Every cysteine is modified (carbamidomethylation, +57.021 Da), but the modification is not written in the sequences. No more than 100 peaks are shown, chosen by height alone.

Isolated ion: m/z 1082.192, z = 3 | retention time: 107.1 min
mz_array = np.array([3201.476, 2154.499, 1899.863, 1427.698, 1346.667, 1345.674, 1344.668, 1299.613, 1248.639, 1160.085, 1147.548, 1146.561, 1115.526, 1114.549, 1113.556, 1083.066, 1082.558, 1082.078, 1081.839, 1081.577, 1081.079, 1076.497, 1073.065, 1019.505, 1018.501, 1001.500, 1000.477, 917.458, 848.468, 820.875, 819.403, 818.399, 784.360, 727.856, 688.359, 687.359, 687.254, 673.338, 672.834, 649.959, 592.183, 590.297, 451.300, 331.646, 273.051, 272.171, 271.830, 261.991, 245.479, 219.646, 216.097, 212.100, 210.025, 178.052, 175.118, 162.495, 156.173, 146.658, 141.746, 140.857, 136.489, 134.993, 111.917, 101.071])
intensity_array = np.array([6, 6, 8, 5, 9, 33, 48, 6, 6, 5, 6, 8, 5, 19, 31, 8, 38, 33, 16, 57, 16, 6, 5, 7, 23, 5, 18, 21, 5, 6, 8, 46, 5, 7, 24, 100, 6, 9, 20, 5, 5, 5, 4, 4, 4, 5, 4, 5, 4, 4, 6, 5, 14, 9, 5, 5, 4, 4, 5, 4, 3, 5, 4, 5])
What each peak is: 101.071 imm Q, 175.118 y1, 212.100 internal GPG, 216.097 internal SQ, 590.297 y5, 672.834 y12(2+), 673.338 y12(2+) isotope, 687.359 y6, 688.359 y6 isotope, 727.856 y13-H2O(2+), 784.360 b16-H2O(2+), 818.399 y7, 819.403 y7 isotope, 820.875 y15-H2O(2+), 917.458 y8, 1000.477 b10, 1001.500 y9-NH3, 1018.501 y9, 1019.505 y9 isotope, 1081.839 p(3+), 1113.556 b11, 1114.549 b11 isotope, 1146.561 y10, 1299.613 b13, 1344.668 y12, 1345.674 y12 isotope, 1346.667 y12 2nd isotope, 1899.863 b19
Top hit: AADGPGDRFIIGESQAGEQPTQTVMPGQVMR with an M+1 precursor, probability 90%
Mods: none
Calculated monoisotopic mass: 3242.5448 Da
Intensity explained: 62%
Cleavages seen: 11 of 30
Protein: Gephyrin (GPHN, Q9NQX3)
Observed mass: 3243.554 Da (M+1 peak)
Residues the ladder does not order: A1-I10, G12-E13, S14-Q19, P20-T21, G27-M30

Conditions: Source species: Homo sapiens. Conditions of this sample: material: UPS1 protein standard spike-in; dose: 600 fmol UPS1; method: Q Exactive shotgun LC-MS/MS. Enzyme: trypsin. MS/MS fragmentation: HCD.